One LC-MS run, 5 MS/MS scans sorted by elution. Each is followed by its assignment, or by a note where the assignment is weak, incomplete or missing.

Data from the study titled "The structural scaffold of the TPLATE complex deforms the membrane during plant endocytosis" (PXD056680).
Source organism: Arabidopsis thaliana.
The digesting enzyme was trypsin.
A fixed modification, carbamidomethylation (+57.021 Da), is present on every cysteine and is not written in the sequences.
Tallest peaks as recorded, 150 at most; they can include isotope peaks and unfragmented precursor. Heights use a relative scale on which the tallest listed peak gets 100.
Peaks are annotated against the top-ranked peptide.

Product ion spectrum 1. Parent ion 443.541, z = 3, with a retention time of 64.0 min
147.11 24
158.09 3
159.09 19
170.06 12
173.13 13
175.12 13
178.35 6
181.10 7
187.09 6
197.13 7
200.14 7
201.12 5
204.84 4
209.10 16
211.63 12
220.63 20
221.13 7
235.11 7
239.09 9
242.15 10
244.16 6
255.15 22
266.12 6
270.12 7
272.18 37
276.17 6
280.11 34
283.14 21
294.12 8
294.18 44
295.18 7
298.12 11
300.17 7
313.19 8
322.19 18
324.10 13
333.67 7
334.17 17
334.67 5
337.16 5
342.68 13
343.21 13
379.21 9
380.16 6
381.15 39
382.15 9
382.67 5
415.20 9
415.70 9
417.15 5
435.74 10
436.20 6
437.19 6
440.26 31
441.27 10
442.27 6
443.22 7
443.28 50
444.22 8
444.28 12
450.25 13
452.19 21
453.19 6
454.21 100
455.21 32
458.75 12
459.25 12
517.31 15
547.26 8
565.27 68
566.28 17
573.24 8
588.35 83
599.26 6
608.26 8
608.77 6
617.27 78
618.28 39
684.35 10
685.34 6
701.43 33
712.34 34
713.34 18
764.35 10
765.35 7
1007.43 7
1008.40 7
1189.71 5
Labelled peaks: y1 +K 147.11; y2 +F 294.18; y3 +C 454.21; y4 +Y 617.27; y5 +F 764.35; y5(2+) 382.67; y8 +GAD 1007.43; y10(2+) +AH 608.26; b3 +LAH 322.19; b4 +G 379.21; b5 +A 450.25; b6 +D 565.27; b6(2+) 283.14; b7 +F 712.34; y2-H2O 276.17; y3-H2O 436.20; y3-NH3 437.19; y10-H2O(2+) 599.26; b6-H2O 547.26; a7 684.35; internal AHG 266.12; internal AHGA 337.16; internal HGAD 381.15; y2 iso1 295.18; internal HGAD iso1 382.15; y3 iso1 455.21; b6 iso1 566.28; y10(2+) iso1 608.77; y4 iso1 618.28; b7 iso1 713.34; y5 iso1 765.35
Sequence: LAHGADFYCFK
Estimated confidence: 0.99

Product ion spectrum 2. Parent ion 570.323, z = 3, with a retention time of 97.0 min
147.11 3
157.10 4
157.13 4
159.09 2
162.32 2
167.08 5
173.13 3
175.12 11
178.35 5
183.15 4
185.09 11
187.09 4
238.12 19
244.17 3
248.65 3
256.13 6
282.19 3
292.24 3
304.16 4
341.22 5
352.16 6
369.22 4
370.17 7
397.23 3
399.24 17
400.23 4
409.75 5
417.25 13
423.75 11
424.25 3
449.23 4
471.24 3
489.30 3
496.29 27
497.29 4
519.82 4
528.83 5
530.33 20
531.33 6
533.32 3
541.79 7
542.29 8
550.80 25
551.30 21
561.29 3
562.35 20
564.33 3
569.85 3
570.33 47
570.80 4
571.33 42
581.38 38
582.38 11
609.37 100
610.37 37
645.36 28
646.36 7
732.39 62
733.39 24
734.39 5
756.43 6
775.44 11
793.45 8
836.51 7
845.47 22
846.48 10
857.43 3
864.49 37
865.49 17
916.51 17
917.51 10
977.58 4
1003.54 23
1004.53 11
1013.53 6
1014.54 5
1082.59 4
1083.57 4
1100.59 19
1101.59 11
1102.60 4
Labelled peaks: y1 +R 175.12; y2 +E 304.16; y3 +I 417.25; y4 +I 530.33; y5 +D 645.36; y6 +S 732.39; y7 +L 845.47; y8 +A 916.51; y9 +S 1003.54; y10 +P 1100.59; y10(2+) 550.80; b3 +RIE 399.24; b4 +P 496.29; b4(2+) 248.65; b5 +I 609.37; b7 +PS 793.45; b7(2+) 397.23; b8 +A 864.49; b9 +L 977.58; b9(2+) 489.30; y10-H2O 1082.59; y10-NH3 1083.57; y10-H2O(2+) 541.79; y10-NH3(2+) 542.29; b7-H2O 775.44; b8-H2O(2+) 423.75; a5 581.38; internal PS-CO 157.10; internal PS-H2O 167.08; internal PS 185.09; internal PSA-H2O 238.12; internal PSA 256.13; b8-H2O(2+) iso1 424.25; b4 iso1 497.29; y4 iso1 531.33; y10(2+) iso1 551.30; a5 iso1 582.38; b5 iso1 610.37; y5 iso1 646.36; y6 iso1 733.39; y6 iso2 734.39; y7 iso1 846.48; b8 iso1 865.49; y8 iso1 917.51; y9 iso1 1004.53; y10 iso1 1101.59; y10 iso2 1102.60
Sequence: RIEPIPSALSDIIER
Estimated confidence: 0.99

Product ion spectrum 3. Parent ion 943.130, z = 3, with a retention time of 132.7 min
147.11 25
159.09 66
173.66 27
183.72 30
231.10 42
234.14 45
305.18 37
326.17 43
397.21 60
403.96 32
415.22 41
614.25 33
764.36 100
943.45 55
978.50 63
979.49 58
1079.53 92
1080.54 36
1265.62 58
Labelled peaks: y1 +K 147.11; y2 +S 234.14; y3 +A 305.18; y7 764.36; y9 +TL 978.50; y10 +T 1079.53; y11 +W 1265.62; b2 +ET 231.10; b4 +LA 415.22; b3-H2O 326.17; b4-H2O 397.21; immonium W 159.09; y9 iso1 979.49; y10 iso1 1080.54
Sequence: ETLALLCTFAQGEQWTTLCDALASK
Estimated confidence: 0.90

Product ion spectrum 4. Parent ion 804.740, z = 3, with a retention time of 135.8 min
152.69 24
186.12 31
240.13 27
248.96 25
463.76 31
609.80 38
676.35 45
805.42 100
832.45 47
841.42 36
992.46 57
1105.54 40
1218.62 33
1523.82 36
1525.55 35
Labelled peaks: y6 676.35; y8 +GV 832.45; y9 +C 992.46; y10 +L 1105.54; b8 841.42; y3-H2O(2+) 186.12; b11-H2O 1218.62
Sequence: LPSESVVEFFTALCGVSAEELK
Estimated confidence: 0.60
Lower-ranked matches: something else, probability 0.40

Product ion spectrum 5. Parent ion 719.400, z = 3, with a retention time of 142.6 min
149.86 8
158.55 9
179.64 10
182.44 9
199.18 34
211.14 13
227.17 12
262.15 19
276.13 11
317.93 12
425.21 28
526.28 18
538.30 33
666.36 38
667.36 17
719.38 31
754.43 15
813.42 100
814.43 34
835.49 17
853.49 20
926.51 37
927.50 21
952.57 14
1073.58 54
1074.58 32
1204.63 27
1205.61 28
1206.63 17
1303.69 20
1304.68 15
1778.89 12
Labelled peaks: y2 +SR 262.15; y3 +Y 425.21; y4 +L 538.30; y5 +Q 666.36; y6 +F 813.42; y7 +L 926.51; y8 +F 1073.58; y9 +M 1204.63; y10 +V 1303.69; b2 +II 227.17; b7 754.43; b8 +V 853.49; b9 +V 952.57; b5-H2O 526.28; b8-H2O 835.49; a2 199.18; internal PL 211.14; internal FQ 276.13; y5 iso1 667.36; y6 iso1 814.43; y8 iso1 1074.58
Sequence: IITESPLVVMFLFQLYSR
Estimated confidence: 0.99